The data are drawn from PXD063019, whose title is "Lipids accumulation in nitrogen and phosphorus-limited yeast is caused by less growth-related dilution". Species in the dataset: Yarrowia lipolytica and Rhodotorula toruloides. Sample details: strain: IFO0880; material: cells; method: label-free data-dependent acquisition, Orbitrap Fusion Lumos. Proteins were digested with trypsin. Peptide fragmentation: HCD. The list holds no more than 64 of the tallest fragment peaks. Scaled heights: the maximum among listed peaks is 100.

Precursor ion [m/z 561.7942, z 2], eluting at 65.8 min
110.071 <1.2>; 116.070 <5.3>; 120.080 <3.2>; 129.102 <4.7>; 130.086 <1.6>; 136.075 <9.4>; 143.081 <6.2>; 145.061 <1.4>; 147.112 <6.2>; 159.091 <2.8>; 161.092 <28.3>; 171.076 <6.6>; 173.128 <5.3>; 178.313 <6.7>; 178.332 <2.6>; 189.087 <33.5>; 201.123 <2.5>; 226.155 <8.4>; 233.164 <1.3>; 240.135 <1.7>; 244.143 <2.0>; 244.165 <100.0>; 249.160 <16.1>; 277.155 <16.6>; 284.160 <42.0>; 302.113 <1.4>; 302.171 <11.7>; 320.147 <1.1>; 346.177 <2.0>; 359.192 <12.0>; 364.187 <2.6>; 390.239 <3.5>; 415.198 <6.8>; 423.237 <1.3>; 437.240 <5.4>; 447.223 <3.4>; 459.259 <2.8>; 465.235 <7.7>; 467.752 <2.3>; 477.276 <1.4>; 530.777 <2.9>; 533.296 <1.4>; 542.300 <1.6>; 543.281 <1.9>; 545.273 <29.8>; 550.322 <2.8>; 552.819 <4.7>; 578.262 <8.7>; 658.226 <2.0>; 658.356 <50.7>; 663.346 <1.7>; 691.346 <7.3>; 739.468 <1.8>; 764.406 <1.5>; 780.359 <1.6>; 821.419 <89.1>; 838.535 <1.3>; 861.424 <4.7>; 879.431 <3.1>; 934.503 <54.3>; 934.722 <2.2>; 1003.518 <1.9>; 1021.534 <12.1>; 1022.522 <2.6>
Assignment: TSLYLWDPK (0.99)
PTMs: none | Monoisotopic mass: 1121.5757 Da | Mass error: -1.7 ppm | Backbone bonds with an ion: 8 of 8 | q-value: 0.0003
Identified fragments: 129.102 y(1)-H2O, 130.086 y(1)-NH3, 136.075 immonium Y, 147.112 y(1), 159.091 immonium W, 161.092 a(2), 171.076 b(2)-H2O, 173.128 internal SL-CO, 189.087 b(2), 201.123 internal SL, 226.155 y(2)-H2O, 244.165 y(2), 249.160 internal LY-CO, 277.155 internal LY, 284.160 b(3)-H2O, 302.113 internal WD, 302.171 b(3), 346.177 internal SLY-H2O, 359.192 y(3), 364.187 internal SLY, 390.239 internal LYL, 415.198 internal LWD, 437.240 a(4), 447.223 b(4)-H2O, 465.235 b(4), 467.752 y(7)++, 545.273 y(4), 578.262 internal YLWD, 658.356 y(5), 821.419 y(6), 879.431 b(7), 934.503 y(7), 1003.518 y(8)-H2O, 1021.534 y(8)